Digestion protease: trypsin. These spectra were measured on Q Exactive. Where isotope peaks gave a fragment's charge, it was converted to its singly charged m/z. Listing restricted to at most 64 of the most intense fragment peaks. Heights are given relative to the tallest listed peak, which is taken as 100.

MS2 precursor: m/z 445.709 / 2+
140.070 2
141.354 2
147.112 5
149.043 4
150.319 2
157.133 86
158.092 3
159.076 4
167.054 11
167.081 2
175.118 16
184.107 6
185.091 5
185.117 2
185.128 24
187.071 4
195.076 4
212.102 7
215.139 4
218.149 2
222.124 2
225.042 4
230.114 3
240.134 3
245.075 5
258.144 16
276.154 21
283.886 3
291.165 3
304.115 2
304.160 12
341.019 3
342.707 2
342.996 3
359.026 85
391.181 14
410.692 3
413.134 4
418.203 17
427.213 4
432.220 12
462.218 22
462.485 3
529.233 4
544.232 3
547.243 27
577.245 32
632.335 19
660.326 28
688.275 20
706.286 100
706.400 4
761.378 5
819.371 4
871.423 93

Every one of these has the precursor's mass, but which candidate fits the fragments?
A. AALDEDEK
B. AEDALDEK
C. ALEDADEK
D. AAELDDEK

C

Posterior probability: 99%
Identified fragments:
m/z 706.29: y6
m/z 157.13: a2
m/z 577.25: y5
m/z 185.13: b2
m/z 462.22: y4
m/z 276.15: y2
m/z 688.28: y6-18
m/z 258.14: y2-18
m/z 391.18: y3
m/z 245.08: internal ED
m/z 147.11: y1
m/z 819.37: y7
m/z 187.07: internal DA
m/z 159.08: internal DA-28